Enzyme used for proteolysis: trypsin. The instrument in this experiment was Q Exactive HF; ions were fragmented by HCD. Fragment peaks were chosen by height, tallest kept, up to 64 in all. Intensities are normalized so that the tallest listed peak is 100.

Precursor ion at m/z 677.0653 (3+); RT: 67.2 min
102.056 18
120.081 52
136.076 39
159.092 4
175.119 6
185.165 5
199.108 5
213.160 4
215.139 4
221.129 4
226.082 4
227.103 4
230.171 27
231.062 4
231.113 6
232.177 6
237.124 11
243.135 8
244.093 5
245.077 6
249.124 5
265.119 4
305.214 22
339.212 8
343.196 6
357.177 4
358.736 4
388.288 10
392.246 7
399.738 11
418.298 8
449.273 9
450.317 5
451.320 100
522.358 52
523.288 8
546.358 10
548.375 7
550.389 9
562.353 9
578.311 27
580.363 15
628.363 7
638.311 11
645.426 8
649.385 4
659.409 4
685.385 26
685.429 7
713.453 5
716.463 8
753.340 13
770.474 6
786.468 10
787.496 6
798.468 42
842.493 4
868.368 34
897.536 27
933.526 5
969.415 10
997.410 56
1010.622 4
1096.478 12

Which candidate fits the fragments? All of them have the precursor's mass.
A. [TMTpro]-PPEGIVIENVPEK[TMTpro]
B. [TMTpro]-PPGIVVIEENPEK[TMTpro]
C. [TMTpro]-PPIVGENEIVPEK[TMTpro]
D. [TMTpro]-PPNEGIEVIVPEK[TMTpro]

[TMTpro]-PPEGIVIENVPEK[TMTpro], choice A. The number of matched b and y ions is 8 for A, 3 for B, 4 for C and 3 for D.

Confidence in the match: 99%
Explained peaks: 451.320 y1, 798.468 b5, 897.536 b6, 685.385 b4, 305.214 intact tag, 102.056 immonium E, 580.363 y2, 562.353 y2-H2O, 339.212 y3++, 628.363 b3, 770.474 a5, 659.409 y3-H2O, 357.177 int(IEN), 1010.622 b7